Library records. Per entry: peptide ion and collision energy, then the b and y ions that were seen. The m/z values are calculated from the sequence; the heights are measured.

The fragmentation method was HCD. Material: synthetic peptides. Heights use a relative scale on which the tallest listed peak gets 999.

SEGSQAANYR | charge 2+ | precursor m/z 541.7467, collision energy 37
175.119 [163] = y1
217.082 [544] = b2
274.103 [170] = b3
338.182 [119] = y2
361.135 [30] = b4
361.683 [3] = y6²⁺
452.225 [176] = y3
523.262 [519] = y4
560.231 [20] = b6
594.299 [804] = y5
722.358 [329] = y6
809.390 [206] = y7
866.411 [999] = y8
995.454 [12] = y9

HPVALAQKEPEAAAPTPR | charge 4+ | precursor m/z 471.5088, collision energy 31
175.119 [64] = y1
235.119 [119] = b2
235.640 [370] = y4²⁺
271.158 [48] = y5²⁺
272.172 [139] = y2
373.219 [92] = y3
405.224 [86] = b4
470.272 [999] = y4
487.775 [67] = b9²⁺
518.309 [88] = b5
541.309 [194] = y5
589.346 [78] = b6
600.822 [203] = b11²⁺
612.346 [46] = y6
636.341 [345] = b12²⁺
671.859 [278] = b13²⁺
683.360 [37] = y13²⁺
707.378 [40] = b14²⁺
717.404 [86] = b7
974.542 [34] = b9

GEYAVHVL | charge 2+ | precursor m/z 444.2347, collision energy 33
132.102 [97] = y1
187.071 [750] = b2
231.170 [97] = y2
269.671 [24] = y5²⁺
350.135 [132] = b3
351.203 [51] = y6²⁺
368.229 [999] = y3
421.172 [27] = b4
467.298 [360] = y4
538.335 [602] = y5
657.299 [28] = b6
701.398 [302] = y6

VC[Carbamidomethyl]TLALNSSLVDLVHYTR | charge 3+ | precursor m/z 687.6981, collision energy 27
175.119 [115] = y1
260.106 [537] = b2
361.154 [247] = b3
439.230 [127] = y3
576.289 [206] = y4
645.346 [214] = y11²⁺
675.357 [170] = y5
702.367 [446] = y12²⁺
758.910 [628] = y13²⁺
794.428 [819] = y14²⁺
850.970 [292] = y15²⁺
901.494 [999] = y16²⁺
903.468 [308] = y7
1002.537 [212] = y8
1115.621 [163] = y9

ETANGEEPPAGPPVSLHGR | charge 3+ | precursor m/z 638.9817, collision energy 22
231.098 [63] = b2
431.748 [127] = y8²⁺
460.259 [111] = y9²⁺
544.304 [28] = y11²⁺
592.830 [999] = y12²⁺
657.352 [207] = y13²⁺
721.873 [116] = y14²⁺
731.284 [24] = b7
750.384 [250] = y15²⁺
765.437 [67] = y7
807.405 [136] = y16²⁺
842.924 [166] = y17²⁺
862.489 [24] = y8
893.448 [23] = y18²⁺
1053.448 [31] = b11

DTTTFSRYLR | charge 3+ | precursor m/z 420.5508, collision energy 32
175.119 [295] = y1
217.082 [88] = b2
288.203 [37] = y2
347.703 [109] = y5²⁺
421.238 [374] = y6²⁺
451.266 [75] = y3
471.761 [593] = y7²⁺
522.285 [999] = y8²⁺
572.809 [74] = y9²⁺
841.468 [40] = y6